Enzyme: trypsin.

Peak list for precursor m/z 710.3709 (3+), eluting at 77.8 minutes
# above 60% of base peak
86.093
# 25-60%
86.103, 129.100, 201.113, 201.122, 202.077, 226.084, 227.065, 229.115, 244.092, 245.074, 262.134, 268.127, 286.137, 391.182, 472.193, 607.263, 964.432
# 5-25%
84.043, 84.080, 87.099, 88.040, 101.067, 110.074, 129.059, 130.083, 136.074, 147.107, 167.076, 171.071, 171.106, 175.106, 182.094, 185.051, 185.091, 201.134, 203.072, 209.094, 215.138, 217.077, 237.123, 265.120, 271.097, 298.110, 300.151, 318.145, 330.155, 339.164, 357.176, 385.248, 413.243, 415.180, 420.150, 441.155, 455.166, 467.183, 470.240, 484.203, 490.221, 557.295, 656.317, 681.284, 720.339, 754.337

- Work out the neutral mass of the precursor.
  Neutral mass: 2128.091 Da; formula: (m/z − 1.00728) × 3.

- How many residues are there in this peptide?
  It has 19 residues.

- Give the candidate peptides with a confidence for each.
  DLQDIIAILGLDELSEEDK (very strong)

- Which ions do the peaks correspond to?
  imm. E-H2O at 84.043, imm. K-NH3 at 84.080, imm. L/I at 86.093, imm. L/I M+1 at 87.099, a1 at 88.040, imm. Q at 101.067, y1-H2O at 129.100, y1-NH3 at 130.083, y1 at 147.107, a2 at 201.122, b2 at 229.115, y2 at 262.134, GLD internal at 286.137, b3-H2O at 339.164, b3 at 357.176, y3 at 391.182, DIIA internal at 413.243, GLDE internal at 415.180, b4-NH3 at 455.166, b4 at 472.193, y5 at 607.263, y6 at 720.339, y8 at 964.432

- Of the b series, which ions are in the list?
  b2, b3 and b4.

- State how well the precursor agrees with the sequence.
  Calculation gives m/z 710.3668, hence an error of +5.7 ppm.

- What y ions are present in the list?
  y1, y2, y3, y5, y6 and y8.

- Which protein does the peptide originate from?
  ATP synthase subunit beta (atpD, P55988, Helicobacter pylori), residues 376 to 394.